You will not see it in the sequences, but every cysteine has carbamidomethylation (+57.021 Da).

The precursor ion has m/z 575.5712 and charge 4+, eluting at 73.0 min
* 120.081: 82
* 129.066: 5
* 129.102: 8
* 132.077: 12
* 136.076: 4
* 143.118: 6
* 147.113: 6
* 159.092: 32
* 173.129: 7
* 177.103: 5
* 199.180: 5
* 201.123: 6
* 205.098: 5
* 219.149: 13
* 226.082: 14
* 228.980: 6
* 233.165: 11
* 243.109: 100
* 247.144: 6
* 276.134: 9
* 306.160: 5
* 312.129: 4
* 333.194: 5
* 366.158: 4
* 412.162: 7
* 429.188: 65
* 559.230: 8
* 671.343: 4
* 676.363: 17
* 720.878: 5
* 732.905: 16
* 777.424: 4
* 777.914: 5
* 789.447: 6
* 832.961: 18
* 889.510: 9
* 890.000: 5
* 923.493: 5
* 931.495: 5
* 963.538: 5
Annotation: 147.11 y1 +K, 333.19 y2 +W, 676.36 y10 2+, 732.91 y11 2+ +I, 789.45 y12 2+ +L, 832.96 y13 2+ +S, 889.51 y14 2+ +L, 129.07 b2 +AG, 276.13 b3 +F, 129.10 y1-H2O, 120.08 immonium F, 136.08 immonium Y, 159.09 immonium W
Peptide: AGFVFLSLITYRPPKEFWK (prob. 99%)
Mods: none
Elemental formula: C115H167N25O25
Precursor mass error: -0.3 ppm
Cleavages seen: 9 of 18

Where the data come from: Sample details: organism: Metallosphaera javensis; material: whole cells; treatment: none (host monoculture). Protein digestion was performed with trypsin. Tandem mass spectra were obtained on Orbitrap Exploris 480 by means of HCD fragmentation.